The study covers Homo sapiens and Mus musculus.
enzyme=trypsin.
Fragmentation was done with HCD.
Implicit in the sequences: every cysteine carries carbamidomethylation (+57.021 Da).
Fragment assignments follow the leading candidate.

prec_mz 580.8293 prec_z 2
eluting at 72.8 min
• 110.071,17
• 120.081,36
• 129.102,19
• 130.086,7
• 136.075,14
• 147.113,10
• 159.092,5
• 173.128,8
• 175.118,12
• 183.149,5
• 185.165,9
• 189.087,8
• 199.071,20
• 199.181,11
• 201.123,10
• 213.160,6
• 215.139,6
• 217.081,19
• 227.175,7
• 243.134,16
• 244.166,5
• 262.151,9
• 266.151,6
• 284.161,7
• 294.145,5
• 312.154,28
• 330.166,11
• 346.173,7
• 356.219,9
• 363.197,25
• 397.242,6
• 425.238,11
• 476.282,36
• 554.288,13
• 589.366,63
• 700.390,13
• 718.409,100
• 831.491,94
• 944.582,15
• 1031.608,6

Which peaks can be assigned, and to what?
718.41 y6; 831.49 y7; 589.37 y5; 476.28 y4; 312.15 b3-H2O; 363.20 y3; 199.07 b2-H2O; 217.08 b2; 243.13 internal-LE; 944.58 y8; 175.12 y1; 425.24 b4-H2O; 199.18 internal-IL-CO; 330.17 b3; 201.12 internal-SI; 356.22 internal-ILE; 262.15 y2; 173.13 internal-SI-CO; 189.09 a2; 227.18 internal-IL; 346.17 y3-NH3; 1031.61 y9; 215.14 internal-IT

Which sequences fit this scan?
ESILELITSR (prob. 99%)

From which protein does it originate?
Annexin A6 (Anxa6, P14824, Mus musculus), residues 41 to 50; the same sequence is also encoded elsewhere (other genes: 1).

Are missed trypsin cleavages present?
None present.